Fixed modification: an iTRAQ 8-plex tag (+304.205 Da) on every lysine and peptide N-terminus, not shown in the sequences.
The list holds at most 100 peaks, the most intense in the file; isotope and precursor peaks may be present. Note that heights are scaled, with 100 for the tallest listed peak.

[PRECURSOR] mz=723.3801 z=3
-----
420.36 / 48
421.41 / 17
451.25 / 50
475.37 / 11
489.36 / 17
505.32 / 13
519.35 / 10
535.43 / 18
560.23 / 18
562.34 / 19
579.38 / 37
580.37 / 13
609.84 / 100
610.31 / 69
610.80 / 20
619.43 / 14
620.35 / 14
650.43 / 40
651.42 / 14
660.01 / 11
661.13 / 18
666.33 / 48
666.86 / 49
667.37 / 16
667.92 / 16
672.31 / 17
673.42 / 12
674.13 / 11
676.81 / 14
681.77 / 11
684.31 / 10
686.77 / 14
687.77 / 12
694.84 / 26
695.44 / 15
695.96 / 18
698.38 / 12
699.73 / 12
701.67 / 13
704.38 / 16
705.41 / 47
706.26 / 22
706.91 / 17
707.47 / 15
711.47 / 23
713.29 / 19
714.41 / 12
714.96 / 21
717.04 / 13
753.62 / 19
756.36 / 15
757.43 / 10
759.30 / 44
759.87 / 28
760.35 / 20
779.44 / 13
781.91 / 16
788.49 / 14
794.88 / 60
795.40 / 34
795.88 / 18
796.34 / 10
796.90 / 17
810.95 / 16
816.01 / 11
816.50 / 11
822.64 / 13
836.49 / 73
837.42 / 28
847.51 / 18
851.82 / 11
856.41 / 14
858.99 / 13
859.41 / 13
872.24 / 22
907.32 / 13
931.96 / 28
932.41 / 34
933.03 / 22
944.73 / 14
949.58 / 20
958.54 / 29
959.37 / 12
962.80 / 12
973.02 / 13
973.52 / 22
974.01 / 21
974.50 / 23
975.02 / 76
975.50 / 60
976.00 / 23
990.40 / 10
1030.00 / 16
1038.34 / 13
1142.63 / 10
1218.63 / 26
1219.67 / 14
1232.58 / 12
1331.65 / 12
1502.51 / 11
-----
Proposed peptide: DDPSQSANVLGEAQK selected as M+1
Reliability: 0.90
Modifications: only the fixed ones
Chemical formula: C77[13C]14H151N25[15N]2O33
Calculated mass: 2166.1378 Da
Backbone bonds with an ion: 9 of 14
Observed mass: 2167.118 Da (M+1 peak)
Peaks accounted for: b1 (420.36) | b1 isotope (421.41) | y1 (451.25) | b8++ (560.23) | y2-NH3 (562.34) | y2 (579.38) | y2 isotope (580.37) | b9++ (609.84) | y3 (650.43) | y3 isotope (651.42) | y10++ (661.13) | b10++ (666.33) | b11++ (694.84) | b12++ (759.30) | y4 (779.44) | b13++ (794.88) | y5 (836.49) | y5 isotope (837.42) | b5 (847.51) | b14++ (858.99) | y6 (949.58) | b9 (1218.63) | b9 isotope (1219.67) | b10 (1331.65)

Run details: This one is from Mus musculus. enzyme=trypsin. Peptides were fragmented with CID and the spectra were recorded on Orbitrap Fusion. Fragments were measured at unit resolution, so match them within 0.5 m/z.